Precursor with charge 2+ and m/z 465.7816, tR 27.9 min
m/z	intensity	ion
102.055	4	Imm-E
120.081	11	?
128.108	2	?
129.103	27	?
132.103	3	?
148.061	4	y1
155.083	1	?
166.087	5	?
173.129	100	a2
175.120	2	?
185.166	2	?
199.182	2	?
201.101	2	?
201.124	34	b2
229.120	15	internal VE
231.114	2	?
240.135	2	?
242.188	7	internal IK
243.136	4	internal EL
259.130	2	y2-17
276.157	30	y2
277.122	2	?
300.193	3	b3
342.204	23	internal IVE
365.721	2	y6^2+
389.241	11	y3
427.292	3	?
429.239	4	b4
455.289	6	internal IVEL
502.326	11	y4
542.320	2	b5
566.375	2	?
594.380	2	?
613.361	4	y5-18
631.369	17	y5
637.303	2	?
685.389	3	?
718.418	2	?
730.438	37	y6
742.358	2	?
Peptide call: SIVELIKE
Probability: 0.99
Close rivals: n/a
Chemical formula: C42H75N9O14 | Mass error: +5.7 ppm | Matched intensity: 80% | Backbone bonds with an ion: 6 of 7 | Order not shown by the fragments: S1-I2

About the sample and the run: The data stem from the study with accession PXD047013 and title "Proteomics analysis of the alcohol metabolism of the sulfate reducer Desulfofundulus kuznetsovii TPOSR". Species sampled: Desulfofundulus sp. TPOSR. Sample conditions: strain: TPOSR (DSM 110707); genome: GCF_011393055.1; material: cells; time: mid-exponential phase. For digestion, trypsin was used. Fragmentation was carried out by HCD, with Orbitrap Exploris 480 as the instrument.